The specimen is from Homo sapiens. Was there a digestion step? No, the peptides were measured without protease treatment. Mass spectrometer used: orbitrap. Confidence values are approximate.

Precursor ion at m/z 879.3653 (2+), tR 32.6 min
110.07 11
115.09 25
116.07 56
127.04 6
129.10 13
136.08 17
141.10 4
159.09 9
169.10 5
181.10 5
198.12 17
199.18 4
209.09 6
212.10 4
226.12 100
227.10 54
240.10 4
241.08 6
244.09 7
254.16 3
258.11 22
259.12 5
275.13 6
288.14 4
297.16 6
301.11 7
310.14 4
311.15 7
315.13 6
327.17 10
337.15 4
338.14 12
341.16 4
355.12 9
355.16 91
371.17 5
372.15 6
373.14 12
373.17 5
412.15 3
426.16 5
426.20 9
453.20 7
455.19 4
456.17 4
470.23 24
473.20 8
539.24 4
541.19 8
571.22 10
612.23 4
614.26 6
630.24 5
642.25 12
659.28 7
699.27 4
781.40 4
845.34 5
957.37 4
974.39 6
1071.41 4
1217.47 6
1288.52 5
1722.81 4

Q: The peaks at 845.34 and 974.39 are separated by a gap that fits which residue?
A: The match is glutamate (E): gap 129.05, residue mass 129.04.

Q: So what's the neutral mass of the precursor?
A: In daltons, 1756.716, from (m/z − 1.00728) × 2.

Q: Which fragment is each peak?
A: y1 at 116.07, internal AP-CO at 141.10, immonium W at 159.09, internal AP at 169.10, internal PQ-CO at 198.12, internal PQ at 226.12, y2-H2O at 227.10, internal QE-H2O at 240.10, internal EGG at 244.09, internal QE at 258.11, b2 at 288.14, internal APQ at 297.16, internal ADN at 301.11, internal GGEA at 315.13, b3-H2O at 341.16, y3-H2O at 355.16, internal ADNA at 372.15, internal GEEG at 373.14, y3 at 373.17, internal EAPQ at 426.20, y4-NH3 at 453.20, y4 at 470.23, b5-NH3 at 571.22, b6-NH3 at 642.25, b6 at 659.28, b7-NH3 at 699.27, b8 at 845.34, b9-NH3 at 957.37, b9 at 974.39, b11-NH3 at 1071.41, b12 at 1217.47, b13 at 1288.52

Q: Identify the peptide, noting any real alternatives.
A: WTADNAGEEGGEAPQEP (confident)

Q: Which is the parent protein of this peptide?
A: 14-3-3 protein sigma (SFN, P31947), residues 230 to 246.

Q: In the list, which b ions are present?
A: b2, b6, b8, b9, b12 and b13.

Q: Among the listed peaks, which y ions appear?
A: y1, y3 and y4.